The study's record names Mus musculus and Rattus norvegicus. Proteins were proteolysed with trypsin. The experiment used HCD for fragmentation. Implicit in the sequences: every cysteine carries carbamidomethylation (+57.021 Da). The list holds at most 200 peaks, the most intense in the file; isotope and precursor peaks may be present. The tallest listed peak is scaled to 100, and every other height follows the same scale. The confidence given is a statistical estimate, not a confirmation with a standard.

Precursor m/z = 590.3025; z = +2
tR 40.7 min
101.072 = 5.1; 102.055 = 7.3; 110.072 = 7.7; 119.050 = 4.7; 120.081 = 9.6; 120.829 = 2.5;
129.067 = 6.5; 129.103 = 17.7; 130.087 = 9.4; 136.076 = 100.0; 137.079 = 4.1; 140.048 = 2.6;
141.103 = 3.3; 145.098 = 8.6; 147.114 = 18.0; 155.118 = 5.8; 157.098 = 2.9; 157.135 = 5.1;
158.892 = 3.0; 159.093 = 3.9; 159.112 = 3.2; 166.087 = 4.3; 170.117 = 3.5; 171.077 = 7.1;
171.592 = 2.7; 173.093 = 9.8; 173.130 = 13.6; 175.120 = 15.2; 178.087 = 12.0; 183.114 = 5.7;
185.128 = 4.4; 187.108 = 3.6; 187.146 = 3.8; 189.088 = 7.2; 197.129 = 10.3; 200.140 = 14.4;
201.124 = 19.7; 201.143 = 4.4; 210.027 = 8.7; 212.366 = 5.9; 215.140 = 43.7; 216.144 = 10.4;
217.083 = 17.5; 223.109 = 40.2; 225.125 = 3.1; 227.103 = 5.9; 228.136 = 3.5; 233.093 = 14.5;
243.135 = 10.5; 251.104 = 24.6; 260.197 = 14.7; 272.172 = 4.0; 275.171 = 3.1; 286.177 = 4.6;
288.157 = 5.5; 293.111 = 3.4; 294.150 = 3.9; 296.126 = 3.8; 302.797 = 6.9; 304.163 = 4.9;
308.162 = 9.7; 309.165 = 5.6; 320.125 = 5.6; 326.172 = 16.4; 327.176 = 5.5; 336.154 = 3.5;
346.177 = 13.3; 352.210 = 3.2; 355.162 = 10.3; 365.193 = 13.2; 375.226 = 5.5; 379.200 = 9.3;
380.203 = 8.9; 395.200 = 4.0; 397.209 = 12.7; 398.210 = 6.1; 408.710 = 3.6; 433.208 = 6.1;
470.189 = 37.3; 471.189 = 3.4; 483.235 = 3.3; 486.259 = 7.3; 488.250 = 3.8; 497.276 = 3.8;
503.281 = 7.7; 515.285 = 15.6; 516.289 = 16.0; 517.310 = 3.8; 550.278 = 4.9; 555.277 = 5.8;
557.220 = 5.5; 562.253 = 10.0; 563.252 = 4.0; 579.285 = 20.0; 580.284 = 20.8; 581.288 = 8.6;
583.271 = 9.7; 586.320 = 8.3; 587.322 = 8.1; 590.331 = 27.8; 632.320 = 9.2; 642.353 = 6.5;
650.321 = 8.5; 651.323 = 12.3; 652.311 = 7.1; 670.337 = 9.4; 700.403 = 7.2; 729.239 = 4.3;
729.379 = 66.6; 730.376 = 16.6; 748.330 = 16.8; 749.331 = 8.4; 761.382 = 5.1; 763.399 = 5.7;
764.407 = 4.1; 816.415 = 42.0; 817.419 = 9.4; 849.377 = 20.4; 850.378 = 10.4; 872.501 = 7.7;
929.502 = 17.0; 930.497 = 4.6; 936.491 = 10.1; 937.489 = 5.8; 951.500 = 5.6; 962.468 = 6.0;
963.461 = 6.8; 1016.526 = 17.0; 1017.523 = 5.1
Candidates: {"YSLSPEQDIK": "almost certain, 99%"}
Molecular formula: C52H82N12O19
Calculated mass: 1178.5819 Da
Precursor error: +7.2 ppm
Species: Rattus norvegicus
Observed mass: 1178.590 Da
Order not fixed by the main ion series: none
Matched peaks:
ion	m/z
Y immonium	136.076
y6	729.379
y7	816.415
a2	223.109
internal-PEQD	470.189
b2	251.104
y1	147.114
y1-H2O	129.103
y9	1016.526
y8	929.502
y6 M+1	730.376
y2	260.197
b2-H2O	233.093
b3-H2O	346.177
y6^2+	365.193
internal-PEQ	355.162
internal-PEQDI	583.271
y7 M+1	817.419
y1-NH3	130.087
y5	632.320
y4	503.281
y4-NH3	486.259
E immonium	102.055
b4-H2O	433.208
y3	375.226
internal-SLS	288.157
y9 M+1	1017.523
Q immonium	101.072
Y immonium M+1	137.079
y7^2+	408.710
internal-PEQD M+1	471.189
Apparently also in the isolation window: EITALAPSTM[Oxidation]K [z=2] - b2 243.135, y2 294.150, y3 395.200, y5 579.285, y6 650.321, y7 763.399